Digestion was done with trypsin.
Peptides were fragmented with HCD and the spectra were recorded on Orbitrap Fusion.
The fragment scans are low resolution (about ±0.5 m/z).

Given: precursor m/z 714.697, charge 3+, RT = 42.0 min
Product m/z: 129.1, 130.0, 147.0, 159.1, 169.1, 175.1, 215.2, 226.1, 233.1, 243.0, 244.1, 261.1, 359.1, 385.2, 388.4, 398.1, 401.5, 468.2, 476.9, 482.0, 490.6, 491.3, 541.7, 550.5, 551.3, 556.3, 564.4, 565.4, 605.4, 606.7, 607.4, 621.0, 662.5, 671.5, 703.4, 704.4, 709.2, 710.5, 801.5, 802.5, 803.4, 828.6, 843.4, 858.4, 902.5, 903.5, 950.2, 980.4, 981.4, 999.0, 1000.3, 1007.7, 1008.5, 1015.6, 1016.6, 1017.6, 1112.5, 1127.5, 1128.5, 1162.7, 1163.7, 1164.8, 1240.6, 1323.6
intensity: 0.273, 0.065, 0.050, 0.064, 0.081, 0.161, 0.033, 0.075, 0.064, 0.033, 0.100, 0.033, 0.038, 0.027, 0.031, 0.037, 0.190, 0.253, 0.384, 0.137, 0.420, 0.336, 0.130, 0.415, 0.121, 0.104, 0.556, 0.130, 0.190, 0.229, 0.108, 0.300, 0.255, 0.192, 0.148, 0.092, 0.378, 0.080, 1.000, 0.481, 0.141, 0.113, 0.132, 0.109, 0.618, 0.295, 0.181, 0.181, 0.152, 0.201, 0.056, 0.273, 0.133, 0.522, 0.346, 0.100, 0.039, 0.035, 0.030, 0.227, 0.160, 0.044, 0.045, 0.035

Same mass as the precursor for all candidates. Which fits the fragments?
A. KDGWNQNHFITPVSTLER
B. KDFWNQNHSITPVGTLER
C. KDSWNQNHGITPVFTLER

A (KDGWNQNHFITPVSTLER). Compare the matched b and y ions: 20 for A, 7 for B and 5 for C.

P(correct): 0.99
Peak labels:
159.1,imm. W
175.1,y1
226.1,b2-H2O
244.1,b2 or b4 2+
401.5,y7 2+
490.6,b8 2+
564.4,b9 2+
605.4,y5
621.0,b10 2+
662.5,b11-H2O 2+
671.5,b11 2+
704.4,y6
801.5,y7
802.5,y7 M+1
828.6,y14 2+
843.4,b7
902.5,y8
903.5,y8 M+1
950.2,y16 2+
980.4,b8
1007.7,y17 2+
1015.6,y9
1016.6,y9 M+1
1127.5,b9
1128.5,b9 M+1
1162.7,y10
1163.7,y10 M+1
1240.6,b10
1323.6,b11-H2O